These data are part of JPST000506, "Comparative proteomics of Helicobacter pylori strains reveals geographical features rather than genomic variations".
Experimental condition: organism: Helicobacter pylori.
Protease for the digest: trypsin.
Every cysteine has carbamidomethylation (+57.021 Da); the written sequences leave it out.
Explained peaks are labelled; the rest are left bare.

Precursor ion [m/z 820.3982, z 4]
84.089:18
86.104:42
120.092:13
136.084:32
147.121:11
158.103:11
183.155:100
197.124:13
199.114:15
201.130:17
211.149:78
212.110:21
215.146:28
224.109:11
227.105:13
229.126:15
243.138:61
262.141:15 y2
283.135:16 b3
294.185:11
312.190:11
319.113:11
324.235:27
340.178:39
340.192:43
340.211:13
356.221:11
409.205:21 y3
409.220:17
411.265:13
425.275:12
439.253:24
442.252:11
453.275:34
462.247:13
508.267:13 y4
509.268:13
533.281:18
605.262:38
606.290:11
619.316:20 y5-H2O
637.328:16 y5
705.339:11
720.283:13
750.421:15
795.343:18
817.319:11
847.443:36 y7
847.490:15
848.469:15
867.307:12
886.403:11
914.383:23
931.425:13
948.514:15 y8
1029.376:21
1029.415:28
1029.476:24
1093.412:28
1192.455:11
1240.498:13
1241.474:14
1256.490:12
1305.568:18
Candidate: NAPILELYPEM[Oxidation]DGRFEDPNLTPLEVFDK 90%
Error: -6.6 ppm
Share of listed intensity explained: 11%
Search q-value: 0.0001
Order not fixed by the main ion series: N1-P3, I4-L20, P22-L23, D27-K28